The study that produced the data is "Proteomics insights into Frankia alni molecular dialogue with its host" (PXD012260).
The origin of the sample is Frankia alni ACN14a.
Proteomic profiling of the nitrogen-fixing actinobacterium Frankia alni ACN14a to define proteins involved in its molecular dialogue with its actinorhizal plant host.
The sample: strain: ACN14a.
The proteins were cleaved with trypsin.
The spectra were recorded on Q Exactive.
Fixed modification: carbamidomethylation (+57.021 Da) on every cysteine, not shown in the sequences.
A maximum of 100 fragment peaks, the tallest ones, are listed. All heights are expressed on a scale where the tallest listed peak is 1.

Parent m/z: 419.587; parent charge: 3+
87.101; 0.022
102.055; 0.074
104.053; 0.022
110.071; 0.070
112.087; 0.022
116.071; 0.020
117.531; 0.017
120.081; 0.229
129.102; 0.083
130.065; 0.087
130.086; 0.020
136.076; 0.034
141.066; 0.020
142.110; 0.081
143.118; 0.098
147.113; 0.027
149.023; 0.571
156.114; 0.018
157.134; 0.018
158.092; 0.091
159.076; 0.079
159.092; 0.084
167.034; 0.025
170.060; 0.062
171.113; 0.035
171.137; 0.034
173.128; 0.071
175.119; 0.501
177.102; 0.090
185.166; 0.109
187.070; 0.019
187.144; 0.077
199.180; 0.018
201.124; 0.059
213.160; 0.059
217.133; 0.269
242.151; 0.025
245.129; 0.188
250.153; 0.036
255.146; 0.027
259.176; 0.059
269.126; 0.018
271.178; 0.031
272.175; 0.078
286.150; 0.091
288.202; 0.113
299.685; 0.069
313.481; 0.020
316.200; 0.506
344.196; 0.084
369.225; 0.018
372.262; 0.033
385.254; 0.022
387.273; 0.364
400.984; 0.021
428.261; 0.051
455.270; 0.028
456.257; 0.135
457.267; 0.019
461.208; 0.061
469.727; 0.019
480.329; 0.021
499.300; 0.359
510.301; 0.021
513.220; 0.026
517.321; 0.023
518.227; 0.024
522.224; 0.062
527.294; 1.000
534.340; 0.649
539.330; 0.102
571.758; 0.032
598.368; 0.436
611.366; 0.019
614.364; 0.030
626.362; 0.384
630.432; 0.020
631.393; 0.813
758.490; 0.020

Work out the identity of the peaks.
102.055 (a(1)); 112.087 (imm. R-NH3); 120.081 (imm. F); 143.118 (internal-GL-CO); 158.092 (y(1)-NH3); 171.113 (internal-GL); 175.119 (y(1)); 185.166 (internal-VL-CO); 213.160 (internal-VL); 217.133 (internal-PF-CO); 242.151 (internal-GLA); 245.129 (internal-PF); 255.146 (b(5)-H2O 2+); 269.126 (b(2)-NH3); 271.178 (y(2)-NH3); 286.150 (b(2)); 288.202 (y(2)); 316.200 (y(5) 2+); 344.196 (internal-VPF); 387.273 (y(3)); 428.261 (a(4)); 456.257 (b(4)); 499.300 (a(5)); 527.294 (b(5)); 534.340 (y(4)); 598.368 (a(6)); 614.364 (y(5)-NH3); 626.362 (b(6)); 631.393 (y(5))

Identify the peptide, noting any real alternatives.
ERGLAVPFVLR, 99%

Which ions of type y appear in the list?
y1, y2, y3, y4 and y5.

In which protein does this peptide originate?
Acetyltransferase (FRAAL4370, Q0RHL4), residues 66 to 76.

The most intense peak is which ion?
The identity of the m/z 527.294 peak is b(5): the first 5 residues (ERGLA), charge 1+.

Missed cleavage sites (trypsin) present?
n = 1; after R2.